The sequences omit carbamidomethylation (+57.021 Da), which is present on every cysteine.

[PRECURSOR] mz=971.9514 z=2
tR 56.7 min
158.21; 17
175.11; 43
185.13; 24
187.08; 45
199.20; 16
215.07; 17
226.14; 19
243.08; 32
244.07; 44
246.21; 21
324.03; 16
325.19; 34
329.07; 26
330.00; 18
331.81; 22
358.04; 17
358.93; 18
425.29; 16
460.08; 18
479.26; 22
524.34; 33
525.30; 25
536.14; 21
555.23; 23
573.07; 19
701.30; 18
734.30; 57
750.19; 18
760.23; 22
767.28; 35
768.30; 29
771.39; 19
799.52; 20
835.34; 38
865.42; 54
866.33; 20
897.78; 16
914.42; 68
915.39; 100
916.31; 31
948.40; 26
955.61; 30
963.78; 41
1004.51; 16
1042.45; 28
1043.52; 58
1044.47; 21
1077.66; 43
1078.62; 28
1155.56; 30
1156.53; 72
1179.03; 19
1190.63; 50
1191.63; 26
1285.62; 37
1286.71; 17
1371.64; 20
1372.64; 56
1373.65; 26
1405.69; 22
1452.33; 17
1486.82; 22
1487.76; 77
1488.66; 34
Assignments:
| m/z | ion |
|---|---|
| 175.11 | y1 |
| 187.08 | a2 |
| 215.07 | b2 |
| 329.07 | b3 |
| 524.34 | y3 |
| 555.23 | b5-NH3 |
| 767.28 | y5 |
| 914.42 | y6 |
| 963.78 | p-NH3(2+) |
| 1042.45 | y7 |
| 1155.56 | y8 |
| 1371.64 | y10 |
| 1486.82 | y11 |
Interpretation: DVNQDSELKFNEYWR
Confidence in the match: 99%
Runners-up: none
Modifications: none
Formula: C86H123N23O29
Calculated monoisotopic mass: 1941.8857 Da
Mass error: +1.3 ppm
Share of listed intensity explained: 22%
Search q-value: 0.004
Protein: Protein S100-A13 (S100A13, Q99584)
Taxon: Homo sapiens
Measured neutral mass: 1941.888 Da

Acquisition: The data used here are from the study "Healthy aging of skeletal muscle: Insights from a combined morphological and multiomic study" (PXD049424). This sample is of Homo sapiens origin. Proteins were proteolysed with trypsin. These are HCD spectra acquired on Orbitrap Fusion Lumos. Low-resolution MS/MS; allow 0.5 m/z on fragment masses.